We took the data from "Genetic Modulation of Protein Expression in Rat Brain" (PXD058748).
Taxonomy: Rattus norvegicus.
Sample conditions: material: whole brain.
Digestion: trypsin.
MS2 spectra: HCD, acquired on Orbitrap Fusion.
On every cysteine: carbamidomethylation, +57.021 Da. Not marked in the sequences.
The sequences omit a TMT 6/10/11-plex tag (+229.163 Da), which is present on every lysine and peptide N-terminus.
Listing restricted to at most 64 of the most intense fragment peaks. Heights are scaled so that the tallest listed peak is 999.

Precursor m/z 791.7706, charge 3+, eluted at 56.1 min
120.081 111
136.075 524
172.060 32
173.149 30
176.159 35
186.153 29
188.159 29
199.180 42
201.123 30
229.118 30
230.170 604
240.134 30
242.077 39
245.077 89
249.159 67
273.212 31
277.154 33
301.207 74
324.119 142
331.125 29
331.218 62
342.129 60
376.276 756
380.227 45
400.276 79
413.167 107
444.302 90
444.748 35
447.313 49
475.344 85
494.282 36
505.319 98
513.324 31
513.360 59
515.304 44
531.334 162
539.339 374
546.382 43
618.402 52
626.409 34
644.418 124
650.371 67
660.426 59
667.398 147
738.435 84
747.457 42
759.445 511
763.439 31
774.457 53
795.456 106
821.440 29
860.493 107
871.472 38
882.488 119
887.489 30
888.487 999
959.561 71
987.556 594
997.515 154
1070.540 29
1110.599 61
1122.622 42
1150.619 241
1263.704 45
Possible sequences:
#1 TLSLDEVYLIDSGAQYK 99%
Mods: only the fixed ones
Elemental formula: C102[13C]8H175N21[15N]2O34
Calculated monoisotopic mass: 2372.2881 Da
Intensity explained: 79%
Cleavages seen: 16 of 16
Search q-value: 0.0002
Organism: Rattus norvegicus
Observed mass: 2372.290 Da
Order taken from the database: none
Labelled peaks:
136.075 → immonium Y
201.123 → internal-LS
229.118 → internal-LD
230.170 → cleaved tag
245.077 → internal-DE
249.159 → internal-YL-CO
277.154 → internal-YL
331.125 → internal-DSGA
331.218 → b1
376.276 → y1
444.302 → b2
513.324 → b3-H2O
531.334 → b3
539.339 → y2
626.409 → b4-H2O
644.418 → b4
650.371 → y3-NH3
667.398 → y3
738.435 → y4
759.445 → b5
795.456 → y5
860.493 → a6
882.488 → y6
888.487 → b6
959.561 → a7
987.556 → b7
997.515 → y7
1110.599 → y8
1122.622 → a8
1150.619 → b8
1263.704 → b9